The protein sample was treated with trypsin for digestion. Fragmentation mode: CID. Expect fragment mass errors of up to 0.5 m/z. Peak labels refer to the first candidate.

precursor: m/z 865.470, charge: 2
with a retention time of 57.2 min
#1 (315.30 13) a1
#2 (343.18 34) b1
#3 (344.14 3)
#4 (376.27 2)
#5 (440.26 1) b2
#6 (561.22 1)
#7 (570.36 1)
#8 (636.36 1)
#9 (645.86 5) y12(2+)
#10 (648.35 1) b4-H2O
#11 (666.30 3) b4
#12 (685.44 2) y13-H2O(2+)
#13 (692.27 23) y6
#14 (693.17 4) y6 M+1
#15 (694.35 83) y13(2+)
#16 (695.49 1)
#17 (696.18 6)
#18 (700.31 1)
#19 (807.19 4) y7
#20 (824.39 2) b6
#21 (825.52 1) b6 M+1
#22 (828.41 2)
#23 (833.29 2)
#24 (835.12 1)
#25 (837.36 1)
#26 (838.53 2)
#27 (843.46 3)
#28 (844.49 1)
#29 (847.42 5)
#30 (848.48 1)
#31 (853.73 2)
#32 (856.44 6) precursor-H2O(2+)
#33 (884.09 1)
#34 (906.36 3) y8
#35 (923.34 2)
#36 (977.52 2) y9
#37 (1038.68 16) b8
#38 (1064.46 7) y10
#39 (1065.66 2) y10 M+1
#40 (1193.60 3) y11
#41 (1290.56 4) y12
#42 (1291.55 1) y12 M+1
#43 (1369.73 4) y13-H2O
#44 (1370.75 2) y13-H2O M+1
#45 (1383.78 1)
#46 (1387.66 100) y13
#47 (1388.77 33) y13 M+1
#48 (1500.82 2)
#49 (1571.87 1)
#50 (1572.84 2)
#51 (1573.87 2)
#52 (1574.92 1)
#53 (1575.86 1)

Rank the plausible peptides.
1) [TMT6plex]-IPPESAVDTMLTAR (0.99)

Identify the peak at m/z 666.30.
m/z 666.30 is identified as b4, representing the first 4 residues (IPPE), charge 1+.

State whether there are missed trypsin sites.
Missed cleavages: none.